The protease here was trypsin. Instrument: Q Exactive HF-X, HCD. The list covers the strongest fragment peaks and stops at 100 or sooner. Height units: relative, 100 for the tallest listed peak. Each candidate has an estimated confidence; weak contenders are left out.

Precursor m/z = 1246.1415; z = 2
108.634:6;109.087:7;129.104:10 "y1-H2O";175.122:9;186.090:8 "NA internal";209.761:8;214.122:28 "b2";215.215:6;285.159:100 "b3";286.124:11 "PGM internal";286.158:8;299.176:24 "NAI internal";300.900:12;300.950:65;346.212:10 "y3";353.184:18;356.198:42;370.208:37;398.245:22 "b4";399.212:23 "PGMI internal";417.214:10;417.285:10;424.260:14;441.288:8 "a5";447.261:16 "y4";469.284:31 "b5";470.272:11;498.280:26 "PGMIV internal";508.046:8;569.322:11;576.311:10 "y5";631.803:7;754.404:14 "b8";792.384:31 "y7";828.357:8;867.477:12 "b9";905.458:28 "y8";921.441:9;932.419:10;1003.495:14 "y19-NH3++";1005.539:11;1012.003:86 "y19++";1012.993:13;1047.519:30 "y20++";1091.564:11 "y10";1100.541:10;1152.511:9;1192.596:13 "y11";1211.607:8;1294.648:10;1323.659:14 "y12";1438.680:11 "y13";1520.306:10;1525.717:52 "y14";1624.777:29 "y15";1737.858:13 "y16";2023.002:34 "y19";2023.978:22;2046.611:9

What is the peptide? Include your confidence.
VNAIAPGMIVSDMTSVLSEETQAK
Reliability: 0.99

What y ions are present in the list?
y3, y4, y5, y7, y8, y10, y11, y12, y13, y14, y15, y16, y19 and y20.

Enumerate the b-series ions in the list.
b2, b3, b4, b5, b8 and b9.